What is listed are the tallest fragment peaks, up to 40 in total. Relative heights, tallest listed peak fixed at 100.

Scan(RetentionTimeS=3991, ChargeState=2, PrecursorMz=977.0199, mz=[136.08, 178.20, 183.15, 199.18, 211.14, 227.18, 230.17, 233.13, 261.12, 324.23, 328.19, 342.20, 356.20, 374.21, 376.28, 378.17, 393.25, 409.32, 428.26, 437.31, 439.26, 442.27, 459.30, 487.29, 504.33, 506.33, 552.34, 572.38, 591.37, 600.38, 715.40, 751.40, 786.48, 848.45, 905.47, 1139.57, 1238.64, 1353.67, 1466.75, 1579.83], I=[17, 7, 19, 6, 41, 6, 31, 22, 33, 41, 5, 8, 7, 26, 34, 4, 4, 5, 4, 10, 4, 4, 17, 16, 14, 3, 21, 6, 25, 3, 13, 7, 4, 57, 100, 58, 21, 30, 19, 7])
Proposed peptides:
#1 YPLLLDVYAGPC(cam)SQK(tmt) - high
Chemical formula: C87[13C]4H142N19[15N]O25S | Calculated mass: 1952.0280 Da | Bond coverage: 12 of 14 | From protein: Dipeptidyl peptidase 4 (Dpp4, P28843) | Residues: 534-548
Annotation: 905.47 y6, 1139.57 y8, 848.45 y5, 324.23 int. PLL, 211.14 int. PL, 376.28 y1, 261.12 b2, 230.17 intact tag, 1353.67 y10, 374.21 b3, 591.37 y3, 233.13 a2, 1238.64 y9, 552.34 int. PLLLD, 183.15 int. PL-CO, 1466.75 y11, 136.08 imm Y, 459.30 a4, 487.29 b4, 504.33 y2, 715.40 b6, 437.31 int. PLLL, 342.20 int. LLD, 356.20 b3-H2O, 751.40 y4, 1579.83 y12, 227.18 int. LL, 199.18 int. LL-CO, 572.38 a5, 328.19 int. LDV, 378.17 int. DVY, 600.38 b5

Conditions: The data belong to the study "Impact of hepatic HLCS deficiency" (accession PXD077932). The analysed material came from Mus musculus. Conditions of this sample: run type: fraction series; material: liver; genotype: Hlcs floxed; time: 24 h fasted; tmt mix: eGFP-injected control and iCre-injected Hlcs liver knockout; fraction: 5. Enzymatic digestion was performed using trypsin. Instrument: Orbitrap Fusion Lumos (fragmentation by HCD).